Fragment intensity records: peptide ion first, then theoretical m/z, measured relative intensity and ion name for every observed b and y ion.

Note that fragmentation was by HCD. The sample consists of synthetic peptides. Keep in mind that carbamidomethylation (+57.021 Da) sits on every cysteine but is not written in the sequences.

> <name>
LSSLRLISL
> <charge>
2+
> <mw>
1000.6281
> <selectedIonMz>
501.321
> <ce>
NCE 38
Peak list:
(888.551) 999 (y8)
(870.541) 151 (b8)
(801.519) 807 (y7)
(783.509) 172 (b7)
(714.487) 120 (y6)
(670.425) 409 (b6)
(601.403) 126 (y5)
(557.341) 430 (b5)
(401.239) 10 (b4)
(335.716) 5 (b6++)
(332.218) 7 (y3)
(288.155) 20 (b3)
(279.174) 28 (b5++)
(219.134) 431 (y2)
(201.123) 256 (b2)
(132.102) 299 (y1)

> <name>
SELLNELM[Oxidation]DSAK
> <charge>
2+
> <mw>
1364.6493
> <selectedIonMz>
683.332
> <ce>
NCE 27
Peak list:
(1149.582) 207 (y10)
(1036.498) 486 (y9)
(946.455) 4 (b8)
(923.414) 999 (y8)
(809.371) 279 (y7)
(799.420) 9 (b7)
(686.336) 50 (b6)
(680.328) 310 (y6)
(575.295) 178 (y10++)
(567.244) 162 (y5)
(557.293) 24 (b5)
(518.753) 68 (y9++)
(462.211) 46 (y8++)
(443.250) 106 (b4)
(420.209) 96 (y4)
(330.166) 827 (b3)
(305.182) 61 (y3)
(218.150) 35 (y2)
(217.082) 783 (b2)
(147.113) 43 (y1)

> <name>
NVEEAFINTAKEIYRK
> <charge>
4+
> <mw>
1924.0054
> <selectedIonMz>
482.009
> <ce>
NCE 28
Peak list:
(727.412) 445 (y12++)
(691.893) 331 (y11++)
(618.359) 653 (y10++)
(579.361) 97 (y4)
(561.817) 999 (y9++)
(504.795) 220 (y8++)
(461.598) 99 (y11+++)
(454.272) 264 (y7++)
(214.119) 210 (b2)
(147.113) 370 (y1)

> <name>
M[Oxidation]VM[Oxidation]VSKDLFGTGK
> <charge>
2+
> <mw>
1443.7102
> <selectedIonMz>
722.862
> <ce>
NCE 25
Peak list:
(1298.612) 130 (b12)
(1241.590) 86 (b11)
(1198.614) 709 (y11)
(1140.543) 115 (b10)
(1083.521) 177 (b9)
(1051.578) 539 (y10)
(952.510) 999 (y9)
(936.453) 115 (b8)
(865.478) 265 (y8)
(823.369) 381 (b7)
(737.383) 333 (y7)
(649.345) 199 (y12++)
(622.356) 459 (y6)
(599.810) 922 (y11++)
(580.247) 83 (b5)
(509.272) 256 (y5)
(493.215) 324 (b4)
(412.188) 146 (b7++)
(394.146) 417 (b3)
(362.203) 593 (y4)
(305.182) 244 (y3)
(247.111) 615 (b2)
(204.134) 460 (y2)
(147.113) 303 (y1)

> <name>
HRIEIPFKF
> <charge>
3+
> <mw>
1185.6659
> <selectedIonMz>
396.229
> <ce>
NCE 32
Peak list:
(893.513) 134 (y7)
(893.499) 134 (b7)
(746.431) 18 (b6)
(651.386) 45 (y5)
(649.378) 999 (b5)
(538.302) 144 (y4)
(536.294) 902 (b4)
(525.311) 8 (y8++)
(447.253) 24 (b7++)
(441.250) 55 (y3)
(407.251) 38 (b3)
(373.719) 391 (b6++)
(325.193) 412 (b5++)
(294.181) 233 (y2)
(269.655) 111 (y4++)
(268.651) 600 (b4++)
(204.129) 32 (b3++)
(166.086) 431 (y1)
(147.587) 44 (b2++)

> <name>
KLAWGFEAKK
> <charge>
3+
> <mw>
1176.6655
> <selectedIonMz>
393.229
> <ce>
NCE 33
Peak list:
(679.377) 272 (y6)
(622.356) 145 (y5)
(556.324) 238 (b5)
(475.287) 578 (y4)
(346.245) 660 (y3)
(313.223) 152 (b3)
(311.682) 55 (y5++)
(275.208) 615 (y2)
(242.186) 183 (b2)
(173.626) 58 (y3++)
(147.113) 999 (y1)